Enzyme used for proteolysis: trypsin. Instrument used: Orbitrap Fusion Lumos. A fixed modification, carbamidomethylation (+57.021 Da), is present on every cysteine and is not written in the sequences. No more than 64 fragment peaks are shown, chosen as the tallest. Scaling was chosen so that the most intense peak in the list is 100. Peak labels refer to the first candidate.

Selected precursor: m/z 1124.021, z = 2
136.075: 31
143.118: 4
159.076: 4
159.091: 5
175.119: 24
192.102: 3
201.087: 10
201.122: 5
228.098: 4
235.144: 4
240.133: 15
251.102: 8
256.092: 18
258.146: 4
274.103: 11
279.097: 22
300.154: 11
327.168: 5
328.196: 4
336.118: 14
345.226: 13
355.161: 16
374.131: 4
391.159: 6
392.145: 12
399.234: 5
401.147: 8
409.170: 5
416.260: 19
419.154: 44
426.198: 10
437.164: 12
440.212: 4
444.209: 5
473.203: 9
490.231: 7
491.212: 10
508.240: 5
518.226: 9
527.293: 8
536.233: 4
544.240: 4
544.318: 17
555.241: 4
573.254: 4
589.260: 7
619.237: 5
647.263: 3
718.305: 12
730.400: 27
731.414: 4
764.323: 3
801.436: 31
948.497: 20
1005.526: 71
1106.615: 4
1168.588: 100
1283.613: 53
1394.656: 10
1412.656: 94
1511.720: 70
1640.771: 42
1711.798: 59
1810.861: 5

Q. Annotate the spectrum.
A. 175.12 -> y1, 345.23 -> y3, 416.26 -> y4, 544.32 -> y5, 730.40 -> y6, 801.44 -> y7, 948.50 -> y8, 1005.53 -> y9, 1168.59 -> y10, 1283.61 -> y11, 1412.66 -> y12, 1511.72 -> y13, 1640.77 -> y14, 1711.80 -> y15, 1810.86 -> y16, 279.10 -> b2, 336.12 -> b3, 437.16 -> b4, 536.23 -> b5, 328.20 -> y3-NH3, 399.23 -> y4-NH3, 527.29 -> y5-NH3, 1394.66 -> y12-H2O, 419.15 -> b4-H2O, 518.23 -> b5-H2O, 589.26 -> b6-H2O, 718.31 -> b7-H2O, 251.10 -> a2, 409.17 -> a4, 508.24 -> a5, 159.08 -> int(GT), 201.09 -> int(AE), 201.12 -> int(TV), 240.13 -> int(GTV-H2O), 256.09 -> int(DGT-H2O), 258.15 -> int(GTV), 274.10 -> int(DGT), 300.15 -> int(VAE), 136.08 -> imm Y, 159.09 -> imm W

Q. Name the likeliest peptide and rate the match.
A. YDGTVAEVEDYGFAWQAGLR (confidence 0.99)

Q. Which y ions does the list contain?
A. y1, y3, y4, y5, y6, y7, y8, y9, y10, y11, y12, y13, y14, y15 and y16.